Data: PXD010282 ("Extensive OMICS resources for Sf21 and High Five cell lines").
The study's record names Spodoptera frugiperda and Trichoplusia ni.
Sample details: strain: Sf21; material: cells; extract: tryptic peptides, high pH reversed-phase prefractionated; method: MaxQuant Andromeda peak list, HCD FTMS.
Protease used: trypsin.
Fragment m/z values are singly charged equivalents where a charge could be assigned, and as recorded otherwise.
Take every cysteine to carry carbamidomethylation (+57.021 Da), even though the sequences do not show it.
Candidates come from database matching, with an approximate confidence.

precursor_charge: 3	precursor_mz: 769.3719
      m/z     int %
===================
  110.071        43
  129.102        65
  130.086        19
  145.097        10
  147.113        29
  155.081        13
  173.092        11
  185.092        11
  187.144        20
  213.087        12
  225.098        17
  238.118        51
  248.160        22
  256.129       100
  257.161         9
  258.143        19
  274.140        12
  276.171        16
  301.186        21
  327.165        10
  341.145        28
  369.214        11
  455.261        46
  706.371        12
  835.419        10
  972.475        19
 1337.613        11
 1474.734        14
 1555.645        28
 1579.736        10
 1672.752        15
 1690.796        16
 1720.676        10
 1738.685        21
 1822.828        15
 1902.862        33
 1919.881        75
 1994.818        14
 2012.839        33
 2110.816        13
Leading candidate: ATTLPDQLENNHHESNGTVTK (high)
Elemental formula: C95H152N30O37 | Cleavages seen: 11 of 20 | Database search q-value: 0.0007 | Observed mass: 2305.094 Da | Order not fixed by the main ion series: A1-T2, D6-Q7, L8-E9, N10-H12, S15-V19
Matched peaks: immonium H at 110.071, y1-H2O at 129.102, y1-NH3 at 130.086, a2 at 145.097, y1 at 147.113, b2-H2O at 155.081, b2 at 173.092, int. PD-CO at 185.092, int. PD at 213.087, y2 at 248.160, b3-H2O at 256.129, int. GTV at 258.143, b3 at 274.140, int. PDQ at 341.145, b4-H2O at 369.214, y7 at 706.371, y8 at 835.419, y9 at 972.475, y12 at 1337.613, y14 at 1579.736, y16 at 1822.828, y17-NH3 at 1902.862, y17 at 1919.881